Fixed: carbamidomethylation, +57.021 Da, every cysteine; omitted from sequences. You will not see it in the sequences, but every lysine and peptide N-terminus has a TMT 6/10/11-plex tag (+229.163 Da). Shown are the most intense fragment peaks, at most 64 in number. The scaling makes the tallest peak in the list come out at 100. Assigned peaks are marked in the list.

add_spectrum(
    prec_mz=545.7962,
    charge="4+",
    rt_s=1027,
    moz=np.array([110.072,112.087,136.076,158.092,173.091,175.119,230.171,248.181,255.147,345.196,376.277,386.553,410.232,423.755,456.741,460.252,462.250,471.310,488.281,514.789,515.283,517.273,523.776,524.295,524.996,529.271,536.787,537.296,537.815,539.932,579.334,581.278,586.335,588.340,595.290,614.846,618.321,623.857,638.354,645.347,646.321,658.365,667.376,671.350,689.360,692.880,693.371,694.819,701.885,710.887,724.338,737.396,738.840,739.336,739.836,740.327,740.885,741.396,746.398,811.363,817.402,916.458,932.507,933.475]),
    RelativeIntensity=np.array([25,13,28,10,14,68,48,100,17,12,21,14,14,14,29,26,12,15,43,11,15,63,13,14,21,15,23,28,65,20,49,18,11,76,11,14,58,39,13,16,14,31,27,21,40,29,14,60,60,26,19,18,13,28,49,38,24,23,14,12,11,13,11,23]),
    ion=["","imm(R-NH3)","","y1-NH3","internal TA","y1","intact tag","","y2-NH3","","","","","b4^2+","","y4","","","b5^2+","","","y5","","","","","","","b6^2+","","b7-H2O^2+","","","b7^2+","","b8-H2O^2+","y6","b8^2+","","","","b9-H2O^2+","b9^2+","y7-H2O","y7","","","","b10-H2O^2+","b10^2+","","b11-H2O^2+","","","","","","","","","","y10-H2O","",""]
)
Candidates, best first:
1. KGSDEVTASSAATGTSPR, very high, 99%
Molecular formula: C84[13C]8H156N24[15N]2O34
Monoisotopic mass: 2179.1486 Da
Precursor error: +3.2 ppm
Backbone bonds with an ion: 12 of 17
Species: Rattus norvegicus
Observed mass: 2179.156 Da

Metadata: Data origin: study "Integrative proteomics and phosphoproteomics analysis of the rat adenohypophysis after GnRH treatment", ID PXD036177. The sample is from Rattus norvegicus. Sample details: material: adenohypophysis; multiplexed conditions: negative control and GnRH (gonadorelin) treated. Cleaved with trypsin. The fragmentation method was HCD, and the measurements were made on Q Exactive HF.